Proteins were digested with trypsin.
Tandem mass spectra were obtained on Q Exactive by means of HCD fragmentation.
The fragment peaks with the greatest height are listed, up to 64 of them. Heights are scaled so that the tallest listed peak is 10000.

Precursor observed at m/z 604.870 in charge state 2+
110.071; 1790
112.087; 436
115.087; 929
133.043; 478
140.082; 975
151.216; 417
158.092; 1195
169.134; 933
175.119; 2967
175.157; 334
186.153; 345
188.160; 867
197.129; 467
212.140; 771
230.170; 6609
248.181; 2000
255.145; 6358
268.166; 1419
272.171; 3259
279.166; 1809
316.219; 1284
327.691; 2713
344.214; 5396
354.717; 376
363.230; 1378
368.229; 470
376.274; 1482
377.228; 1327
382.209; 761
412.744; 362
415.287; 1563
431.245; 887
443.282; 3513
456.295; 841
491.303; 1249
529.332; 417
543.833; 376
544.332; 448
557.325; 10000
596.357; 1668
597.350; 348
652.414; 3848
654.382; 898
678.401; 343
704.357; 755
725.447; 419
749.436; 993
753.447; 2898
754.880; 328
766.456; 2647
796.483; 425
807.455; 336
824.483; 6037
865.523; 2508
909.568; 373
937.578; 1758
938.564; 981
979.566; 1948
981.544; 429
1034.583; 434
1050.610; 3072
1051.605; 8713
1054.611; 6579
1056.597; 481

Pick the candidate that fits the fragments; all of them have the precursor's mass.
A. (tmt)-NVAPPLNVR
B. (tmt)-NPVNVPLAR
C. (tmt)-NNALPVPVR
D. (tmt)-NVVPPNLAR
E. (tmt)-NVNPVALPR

(tmt)-NVNPVALPR, candidate E. b and y ions matched in the spectrum: 5 for A, 6 for B, 3 for C, 5 for D and 12 for E.

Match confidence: high
Peaks accounted for:
ion	m/z
b3	557.33
intact tag	230.17
y2-NH3	255.15
b6	824.48
b1	344.21
y6	652.41
b2	443.28
y2	272.17
y1	175.12
b5	753.45
y7	766.46
y8	865.52
parent-NH3²⁺	596.36
a2	415.29
PVA internal	268.17
a1	316.22
y1-NH3	158.09
y7-NH3	749.44
PV-CO internal	169.13
b4	654.38
y4	456.30
NPVA internal	382.21
y3-NH3	368.23
PV internal	197.13
immonium R-NH3	112.09
a6	796.48
a5	725.45
a3	529.33
b6-NH3	807.46